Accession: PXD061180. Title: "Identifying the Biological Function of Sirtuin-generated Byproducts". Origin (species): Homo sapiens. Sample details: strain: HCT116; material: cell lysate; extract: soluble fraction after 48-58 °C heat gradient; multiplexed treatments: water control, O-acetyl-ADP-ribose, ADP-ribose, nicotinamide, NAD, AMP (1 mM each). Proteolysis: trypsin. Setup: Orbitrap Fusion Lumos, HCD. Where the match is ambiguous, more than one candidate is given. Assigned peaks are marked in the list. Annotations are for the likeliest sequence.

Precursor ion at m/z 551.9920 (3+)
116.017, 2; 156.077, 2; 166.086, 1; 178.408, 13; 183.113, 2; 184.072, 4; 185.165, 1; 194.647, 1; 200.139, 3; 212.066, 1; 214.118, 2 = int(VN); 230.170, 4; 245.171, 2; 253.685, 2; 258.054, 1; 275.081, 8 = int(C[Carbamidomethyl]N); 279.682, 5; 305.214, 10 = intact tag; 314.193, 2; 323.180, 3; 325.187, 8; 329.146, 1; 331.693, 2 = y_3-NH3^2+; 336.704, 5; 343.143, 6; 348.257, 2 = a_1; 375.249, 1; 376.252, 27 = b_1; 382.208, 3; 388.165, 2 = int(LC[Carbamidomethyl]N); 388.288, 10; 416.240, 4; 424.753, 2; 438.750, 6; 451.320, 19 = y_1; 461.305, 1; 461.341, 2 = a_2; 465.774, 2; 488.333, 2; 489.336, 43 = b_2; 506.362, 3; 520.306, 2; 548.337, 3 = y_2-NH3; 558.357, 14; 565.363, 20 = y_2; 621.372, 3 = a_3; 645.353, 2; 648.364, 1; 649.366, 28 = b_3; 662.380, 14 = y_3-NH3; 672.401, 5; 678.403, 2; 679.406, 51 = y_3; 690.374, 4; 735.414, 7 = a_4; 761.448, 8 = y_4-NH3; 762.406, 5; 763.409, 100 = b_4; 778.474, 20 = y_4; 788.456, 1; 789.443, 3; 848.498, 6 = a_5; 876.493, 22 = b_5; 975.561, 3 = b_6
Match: [TMTpro]-ALC[Carbamidomethyl]NIVNNK[TMTpro], very high, 99%
Calculated monoisotopic mass: 1652.9529 Da
Precursor mass error: +0.8 ppm
Cleavages seen: 8 of 8
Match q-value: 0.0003
From protein: Checkpoint protein HUS1 (HUS1, O60921)
Position in protein: 251-259
Taxon: Homo sapiens
Neutral mass: 1652.954 Da